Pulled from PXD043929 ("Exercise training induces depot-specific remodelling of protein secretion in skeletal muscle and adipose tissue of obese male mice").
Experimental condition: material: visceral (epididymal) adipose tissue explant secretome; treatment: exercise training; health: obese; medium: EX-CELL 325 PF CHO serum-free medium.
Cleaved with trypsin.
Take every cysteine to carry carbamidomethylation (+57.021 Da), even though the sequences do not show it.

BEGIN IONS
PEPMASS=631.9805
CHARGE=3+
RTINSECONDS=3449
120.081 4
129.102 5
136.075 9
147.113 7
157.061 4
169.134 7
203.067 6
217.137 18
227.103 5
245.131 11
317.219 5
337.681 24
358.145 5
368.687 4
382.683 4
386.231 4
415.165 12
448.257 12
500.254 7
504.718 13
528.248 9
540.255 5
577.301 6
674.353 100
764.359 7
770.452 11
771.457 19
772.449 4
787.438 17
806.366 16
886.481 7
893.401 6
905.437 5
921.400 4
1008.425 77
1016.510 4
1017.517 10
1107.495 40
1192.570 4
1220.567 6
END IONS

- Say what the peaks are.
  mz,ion
147.113,y1 +K
317.219,y3 +GI
448.257,y4 +M
577.301,y5 +E
674.353,y6 +P
337.681,y6++
787.438,y7 +L
203.067,b2 +SD
764.359,b6
382.683,b6++
893.401,b7 +E
1008.425,b8 +D
504.718,b8++
1107.495,b9 +V
1220.567,b10 +L
129.102,y1-H2O
227.103,internal PE
358.145,internal PEM
415.165,internal PEMG
528.248,internal PEMGI
136.075,imm(Y)

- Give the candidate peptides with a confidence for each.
  SDYRLEEDVLPEMGIK (0.99)